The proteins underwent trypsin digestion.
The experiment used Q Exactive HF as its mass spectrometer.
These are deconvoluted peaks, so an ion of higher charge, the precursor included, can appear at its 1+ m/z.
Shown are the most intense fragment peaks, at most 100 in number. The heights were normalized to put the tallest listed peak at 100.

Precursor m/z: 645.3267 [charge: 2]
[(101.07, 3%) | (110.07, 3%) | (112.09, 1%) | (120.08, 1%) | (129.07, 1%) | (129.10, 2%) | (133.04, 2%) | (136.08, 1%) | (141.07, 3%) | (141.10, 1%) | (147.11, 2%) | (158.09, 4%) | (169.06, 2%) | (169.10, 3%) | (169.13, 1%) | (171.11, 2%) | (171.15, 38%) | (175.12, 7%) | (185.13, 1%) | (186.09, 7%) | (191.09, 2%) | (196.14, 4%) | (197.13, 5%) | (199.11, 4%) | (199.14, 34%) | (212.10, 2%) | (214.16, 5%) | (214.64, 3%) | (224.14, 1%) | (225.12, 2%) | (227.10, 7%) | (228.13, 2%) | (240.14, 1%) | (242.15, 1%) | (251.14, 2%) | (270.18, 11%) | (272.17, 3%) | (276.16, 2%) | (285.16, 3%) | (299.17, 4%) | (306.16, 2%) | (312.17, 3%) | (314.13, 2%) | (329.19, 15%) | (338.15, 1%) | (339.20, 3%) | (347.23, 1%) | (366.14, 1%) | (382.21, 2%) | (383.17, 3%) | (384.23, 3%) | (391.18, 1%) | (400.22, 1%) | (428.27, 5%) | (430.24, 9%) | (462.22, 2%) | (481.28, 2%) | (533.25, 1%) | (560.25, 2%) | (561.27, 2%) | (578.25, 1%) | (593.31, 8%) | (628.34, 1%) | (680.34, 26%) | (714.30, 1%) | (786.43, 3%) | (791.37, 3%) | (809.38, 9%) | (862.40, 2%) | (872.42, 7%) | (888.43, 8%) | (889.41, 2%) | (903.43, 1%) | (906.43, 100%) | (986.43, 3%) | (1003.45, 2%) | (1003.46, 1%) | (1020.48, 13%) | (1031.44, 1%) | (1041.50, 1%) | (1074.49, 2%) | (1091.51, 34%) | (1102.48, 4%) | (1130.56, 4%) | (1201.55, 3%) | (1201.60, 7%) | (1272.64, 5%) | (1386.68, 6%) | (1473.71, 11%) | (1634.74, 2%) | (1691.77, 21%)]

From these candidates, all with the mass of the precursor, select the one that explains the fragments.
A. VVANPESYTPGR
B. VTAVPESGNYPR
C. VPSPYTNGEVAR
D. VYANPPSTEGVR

Candidate A, VVANPESYTPGR. Matched b and y ions per candidate: 13 for A, 2 for B, 2 for C and 1 for D.

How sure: confident
Marked peaks: 112.09 (imm R-17), 136.08 (imm Y), 158.09 (y1-17), 171.11 (int(VA)), 171.15 (a2), 175.12 (y1), 186.09 (int(AN)), 199.11 (int(TP)), 199.14 (b2), 212.10 (int(NP)), 227.10 (int(PE)), 270.18 (b3), 285.16 (int(VAN)), 312.17 (y3-17), 314.13 (int(PES)), 329.19 (y3), 382.21 (int(VANP)), 384.23 (b4), 430.24 (y4), 481.28 (b5), 578.25 (int(PESYT)), 593.31 (y5), 680.34 (y6), 791.37 (y7-18), 809.38 (y7), 888.43 (y8-18), 889.41 (y8-17), 906.43 (y8), 1003.45 (y9-17), 1020.48 (y9), 1041.50 (b10-17), 1074.49 (y10-17), 1091.51 (y10)